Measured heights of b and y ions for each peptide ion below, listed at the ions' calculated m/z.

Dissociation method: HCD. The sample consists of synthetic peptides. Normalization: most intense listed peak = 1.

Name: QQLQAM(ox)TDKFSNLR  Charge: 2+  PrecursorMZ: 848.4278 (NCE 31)
175.119 (0.64) "y1"
257.124 (0.84) "b2"
288.203 (0.20) "y2"
370.208 (0.61) "b3"
489.278 (0.51) "y4"
498.267 (0.25) "b4"
599.798 (0.17) "y10^2"
636.346 (0.34) "y5"
720.369 (0.41) "y12^2"
764.441 (1.00) "y6"
784.398 (0.52) "y13^2"
879.468 (0.22) "y7"
980.516 (0.91) "y8"
1127.551 (0.19) "y9"
1198.589 (0.83) "y10"
1326.647 (0.46) "y11"
1439.731 (0.39) "y12"

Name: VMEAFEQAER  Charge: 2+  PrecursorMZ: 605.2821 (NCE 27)
175.119 (0.06) "y1"
231.116 (0.47) "b2"
304.162 (0.05) "y2"
316.654 (0.01) "y5^2"
360.159 (0.21) "b3"
375.199 (0.10) "y3"
390.188 (0.04) "y6^2"
425.706 (0.01) "y7^2"
431.196 (0.10) "b4"
490.228 (0.04) "y8^2"
503.257 (0.16) "y4"
555.748 (0.13) "y9^2"
578.264 (0.02) "b5"
632.300 (0.31) "y5"
707.307 (0.01) "b6"
779.368 (0.48) "y6"
835.365 (0.01) "b7"
850.405 (0.53) "y7"
906.403 (0.01) "b8"
979.448 (1.00) "y8"
1110.488 (0.12) "y9"

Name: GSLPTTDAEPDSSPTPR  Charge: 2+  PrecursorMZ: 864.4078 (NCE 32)
145.061 (0.01) "b2"
175.119 (0.01) "y1"
258.145 (0.02) "b3"
272.172 (0.05) "y2"
355.198 (0.01) "b4"
373.219 (0.01) "y3"
428.712 (0.02) "y8^2"
456.245 (0.01) "b5"
470.272 (0.08) "y4"
557.304 (0.06) "y5"
636.789 (0.01) "y12^2"
644.336 (0.25) "y6"
687.313 (0.01) "y13^2"
735.839 (0.38) "y14^2"
743.357 (0.01) "b8"
759.363 (0.03) "y7"
792.381 (0.05) "y15^2"
856.416 (1.00) "y8"
872.400 (0.01) "b9"
985.458 (0.22) "y9"
1056.496 (0.25) "y10"
1171.511 (0.22) "b12"
1171.523 (0.22) "y11"
1272.570 (0.24) "y12"
1355.596 (0.02) "b14"
1373.618 (0.13) "y13"
1470.671 (0.21) "y14"

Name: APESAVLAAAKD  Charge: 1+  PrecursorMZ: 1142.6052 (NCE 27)
262.140 (0.07) "y2"
298.140 (0.04) "b3"
385.172 (0.12) "b4"
404.214 (0.05) "y4"
456.209 (0.19) "b5"
475.251 (0.26) "y5"
555.277 (0.51) "b6"
588.335 (0.43) "y6"
668.361 (0.65) "b7"
687.404 (0.12) "y7"
739.398 (0.92) "b8"
810.436 (1.00) "b9"
845.473 (0.13) "y9"
881.473 (0.67) "b10"
974.515 (0.09) "y10"
1009.568 (0.23) "b11"
1071.568 (0.06) "y11"

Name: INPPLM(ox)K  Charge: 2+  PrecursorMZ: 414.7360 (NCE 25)
147.113 (0.01) "y1"
228.134 (0.30) "b2"
252.646 (0.01) "y4^2"
294.148 (0.01) "y2"
301.173 (0.37) "y5^2"
358.194 (0.03) "y6^2"
407.232 (0.01) "y3"
504.285 (0.08) "y4"
601.338 (1.00) "y5"
715.381 (0.08) "y6"

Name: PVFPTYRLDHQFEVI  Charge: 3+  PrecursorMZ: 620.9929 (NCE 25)
132.102 (0.22) "y1"
197.128 (0.51) "b2"
231.170 (0.25) "y2"
344.197 (0.21) "b3"
360.213 (0.03) "y3"
507.281 (0.03) "y4"
545.290 (0.02) "b9^2"
613.819 (0.12) "b10^2"
635.340 (0.03) "y5"
677.849 (0.24) "b11^2"
751.383 (0.17) "b12^2"
759.391 (0.37) "y12^2"
772.399 (0.02) "y6"
815.904 (1.00) "b13^2"
832.925 (0.94) "y13^2"
865.438 (0.38) "b14^2"
882.459 (0.21) "y14^2"